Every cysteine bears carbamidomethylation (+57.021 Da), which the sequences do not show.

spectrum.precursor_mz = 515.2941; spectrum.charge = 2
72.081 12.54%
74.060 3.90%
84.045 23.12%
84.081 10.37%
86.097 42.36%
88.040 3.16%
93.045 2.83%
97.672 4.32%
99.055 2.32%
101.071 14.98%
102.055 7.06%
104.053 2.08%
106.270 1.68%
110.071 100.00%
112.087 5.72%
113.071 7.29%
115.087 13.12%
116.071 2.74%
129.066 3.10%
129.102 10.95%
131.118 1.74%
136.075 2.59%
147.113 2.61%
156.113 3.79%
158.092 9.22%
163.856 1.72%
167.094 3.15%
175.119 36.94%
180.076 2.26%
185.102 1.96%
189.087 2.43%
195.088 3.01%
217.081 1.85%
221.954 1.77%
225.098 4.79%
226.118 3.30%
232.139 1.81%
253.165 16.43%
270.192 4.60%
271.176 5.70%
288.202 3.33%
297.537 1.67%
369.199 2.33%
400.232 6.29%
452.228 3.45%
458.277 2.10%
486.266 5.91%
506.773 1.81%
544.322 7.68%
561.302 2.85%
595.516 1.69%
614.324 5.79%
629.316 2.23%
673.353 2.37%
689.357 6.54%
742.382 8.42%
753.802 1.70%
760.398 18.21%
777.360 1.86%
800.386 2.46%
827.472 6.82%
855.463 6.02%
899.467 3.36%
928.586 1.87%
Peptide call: LRSEQQLR (very high, 99%)
Modified residues: none
Chemical formula: C42H76N16O14
Explained intensity: 48%
Cleavages seen: 6 of 7
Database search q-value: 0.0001
Species: Homo sapiens
Fragment assignments: {"imm E-H2O": 84.045, "imm L/I": 86.097, "imm Q": 101.071, "imm E": 102.055, "imm R-NH3": 112.087, "y1-NH3": 158.092, "y1": 175.119, "b2-NH3": 253.165, "b2": 270.192, "y2-NH3": 271.176, "y2": 288.202, "b4": 486.266, "precursor-NH3^2+": 506.773, "y4": 544.322, "b5": 614.324, "y5": 673.353, "b6": 742.382, "y6": 760.398, "a7": 827.472, "b7": 855.463, "y7-NH3": 899.467}

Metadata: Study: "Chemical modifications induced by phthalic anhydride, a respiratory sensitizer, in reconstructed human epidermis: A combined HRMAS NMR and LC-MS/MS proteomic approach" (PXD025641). Species sampled: Homo sapiens. Experimental condition: material: reconstructed human epidermis; treatment: phthalic anhydride (13C). The enzyme used for digestion was trypsin. The experiment used Q Exactive HF as its mass spectrometer.